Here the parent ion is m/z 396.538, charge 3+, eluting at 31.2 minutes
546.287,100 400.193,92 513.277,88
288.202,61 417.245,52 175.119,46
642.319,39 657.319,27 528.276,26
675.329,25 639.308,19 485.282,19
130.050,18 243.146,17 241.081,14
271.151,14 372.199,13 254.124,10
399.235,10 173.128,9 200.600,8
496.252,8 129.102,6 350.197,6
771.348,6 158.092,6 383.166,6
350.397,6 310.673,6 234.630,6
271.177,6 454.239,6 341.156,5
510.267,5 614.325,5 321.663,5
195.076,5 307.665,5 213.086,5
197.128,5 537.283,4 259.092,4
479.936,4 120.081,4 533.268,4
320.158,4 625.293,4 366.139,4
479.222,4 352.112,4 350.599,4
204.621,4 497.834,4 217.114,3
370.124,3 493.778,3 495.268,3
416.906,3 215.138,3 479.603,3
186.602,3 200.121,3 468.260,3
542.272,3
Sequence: NRELEEELR [high, 99%]
Modifications: none
Backbone bonds with an ion: 8 of 8
Order not shown by the fragments: none
Assigned peaks: y4 at 546.287; b3 at 400.193; b4 at 513.277; y2 at 288.202; y3 at 417.245; y1 at 175.119; b5 at 642.319; y5-H2O at 657.319; y4-H2O at 528.276; y5 at 675.329; a4 at 485.282; EE-H2O internal at 241.081; b2 at 271.151; a3 at 372.199; b2-NH3 at 254.124; y3-H2O at 399.235; b3++ at 200.600; b4-NH3 at 496.252; y1-NH3 at 158.092; b3-NH3 at 383.166; y2-NH3 at 271.177; a5 at 614.325; b5++ at 321.663; y8++ at 537.283; EE internal at 259.092; b5-NH3 at 625.293; b4-H2O at 495.268; y3-H2O++ at 200.121

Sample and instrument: Sample from Homo sapiens. Protease used: trypsin. The peptide ions were fragmented by HCD.